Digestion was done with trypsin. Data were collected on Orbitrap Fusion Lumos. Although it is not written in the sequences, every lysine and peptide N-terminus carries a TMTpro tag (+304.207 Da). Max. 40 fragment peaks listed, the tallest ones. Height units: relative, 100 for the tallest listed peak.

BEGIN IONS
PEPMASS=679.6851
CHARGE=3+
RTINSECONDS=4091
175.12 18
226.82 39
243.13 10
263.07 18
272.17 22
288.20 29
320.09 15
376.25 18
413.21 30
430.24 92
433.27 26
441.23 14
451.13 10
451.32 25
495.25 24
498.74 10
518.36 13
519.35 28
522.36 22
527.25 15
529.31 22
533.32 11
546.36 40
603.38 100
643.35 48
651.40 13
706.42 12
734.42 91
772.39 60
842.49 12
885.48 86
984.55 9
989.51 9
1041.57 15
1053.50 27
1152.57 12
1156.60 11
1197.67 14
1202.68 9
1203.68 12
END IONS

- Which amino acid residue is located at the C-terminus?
  Arginine [R].

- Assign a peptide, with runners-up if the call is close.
  AGLGMM[+15.9949]DGVLENVPSAR
Certainty: 0.98

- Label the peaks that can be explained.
  y1 = 175.12, int LE = 243.13, int M[+15.9949]D = 263.07, int M[+15.9949]DG = 320.09, b1 = 376.25, y4-NH3 = 413.21, y4 = 430.24, b2 = 433.27, int GMM[+15.9949]D = 451.13, a3 = 518.36, y5 = 529.31, b3 = 546.36, b4 = 603.38, y6 = 643.35, a5 = 706.42, b5 = 734.42, y7 = 772.39, y8 = 885.48, y9 = 984.55, b8-CH4SO = 989.51, y10 = 1041.57, b8 = 1053.50, b9 = 1152.57, y11 = 1156.60